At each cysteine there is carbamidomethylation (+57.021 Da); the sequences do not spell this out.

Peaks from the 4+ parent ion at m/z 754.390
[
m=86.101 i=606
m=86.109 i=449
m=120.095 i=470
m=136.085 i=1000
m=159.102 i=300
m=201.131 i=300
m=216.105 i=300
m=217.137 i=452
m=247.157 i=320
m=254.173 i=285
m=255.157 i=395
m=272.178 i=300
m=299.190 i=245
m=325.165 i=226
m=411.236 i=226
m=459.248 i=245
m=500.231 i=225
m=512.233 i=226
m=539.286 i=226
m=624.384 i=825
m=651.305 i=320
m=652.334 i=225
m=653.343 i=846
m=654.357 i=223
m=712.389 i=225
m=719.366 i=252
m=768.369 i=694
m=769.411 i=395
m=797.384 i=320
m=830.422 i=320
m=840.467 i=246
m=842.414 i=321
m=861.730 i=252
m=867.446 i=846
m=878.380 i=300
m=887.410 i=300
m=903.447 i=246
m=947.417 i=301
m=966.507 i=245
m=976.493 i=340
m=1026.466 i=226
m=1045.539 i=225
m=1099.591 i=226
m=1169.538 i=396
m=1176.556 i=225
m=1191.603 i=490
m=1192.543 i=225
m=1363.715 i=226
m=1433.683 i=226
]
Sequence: TNLVTFFHTDLSGYLPQNVVDSFFPR, probability 0.60 or anything else, probability 0.40
Neutral mass: 3013.531 Da
Explained peaks: y5 = 653.343; y6 = 768.369; y7 = 867.446; y8 = 966.507; b10 = 1176.556; y10-NH3 = 1191.603; b13 = 1433.683

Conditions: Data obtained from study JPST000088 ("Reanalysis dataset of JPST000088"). Sample from Homo sapiens. The proteins underwent trypsin digestion. Run on TripleTOF 5600.